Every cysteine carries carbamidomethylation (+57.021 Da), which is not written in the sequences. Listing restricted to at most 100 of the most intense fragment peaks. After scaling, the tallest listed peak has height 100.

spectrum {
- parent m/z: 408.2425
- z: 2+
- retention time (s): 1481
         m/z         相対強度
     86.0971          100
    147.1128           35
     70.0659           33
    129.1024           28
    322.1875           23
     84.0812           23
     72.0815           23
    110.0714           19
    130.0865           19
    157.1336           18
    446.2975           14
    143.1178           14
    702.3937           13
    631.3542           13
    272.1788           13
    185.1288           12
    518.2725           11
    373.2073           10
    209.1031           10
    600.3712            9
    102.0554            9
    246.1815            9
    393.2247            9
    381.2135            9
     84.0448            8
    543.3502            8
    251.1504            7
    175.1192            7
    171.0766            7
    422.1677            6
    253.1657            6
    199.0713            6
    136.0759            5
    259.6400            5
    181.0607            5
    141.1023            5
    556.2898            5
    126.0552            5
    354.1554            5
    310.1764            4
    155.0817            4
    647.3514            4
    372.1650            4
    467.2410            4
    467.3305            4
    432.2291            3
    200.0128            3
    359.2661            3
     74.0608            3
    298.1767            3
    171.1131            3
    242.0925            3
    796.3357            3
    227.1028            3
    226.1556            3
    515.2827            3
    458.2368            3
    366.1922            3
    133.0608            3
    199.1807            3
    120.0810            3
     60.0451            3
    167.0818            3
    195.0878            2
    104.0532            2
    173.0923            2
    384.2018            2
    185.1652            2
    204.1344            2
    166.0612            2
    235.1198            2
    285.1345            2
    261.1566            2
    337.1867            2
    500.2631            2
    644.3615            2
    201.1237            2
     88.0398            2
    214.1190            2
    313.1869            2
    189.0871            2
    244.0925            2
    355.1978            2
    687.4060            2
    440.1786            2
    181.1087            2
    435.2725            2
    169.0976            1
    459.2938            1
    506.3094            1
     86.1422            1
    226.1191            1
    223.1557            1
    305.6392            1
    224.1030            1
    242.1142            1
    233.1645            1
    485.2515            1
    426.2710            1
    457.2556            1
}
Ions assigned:
147.11 → y1 +K
310.18 → y2 +Y
381.21 → y3 +A
518.27 → y4 +H
259.64 → y4²⁺
631.35 → y5 +L
702.39 → y6 +A
185.13 → b2 +LA
435.27 → b4 +LH
506.31 → b5 +A
129.10 → y1-H2O
130.09 → y1-NH3
500.26 → y4-H2O
157.13 → a2
322.19 → internal ALH
372.17 → internal HAY
393.22 → internal ALHA
485.25 → internal LHAY
84.08 → Imm-K-NH3
86.10 → Imm-L/I
110.07 → Imm-H
136.08 → Imm-Y
Match: LALHAYK
ID confidence: 99%
Close rivals: none
Mods: none; Chemical formula: C39H62N10O9; Monoisotopic mass: 814.4701 Da; Precursor error: +0.4 ppm; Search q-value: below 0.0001; Observed mass: 814.470 Da; Order taken from the database: none

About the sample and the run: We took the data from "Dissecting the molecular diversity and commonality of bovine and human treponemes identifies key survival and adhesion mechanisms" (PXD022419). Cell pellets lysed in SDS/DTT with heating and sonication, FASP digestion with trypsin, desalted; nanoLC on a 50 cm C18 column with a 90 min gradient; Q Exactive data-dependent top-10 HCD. Conditions of this sample: organism: Treponema phagedenis; material: cell pellet. Protein digestion was performed with trypsin. The mass spectrometer was Q Exactive.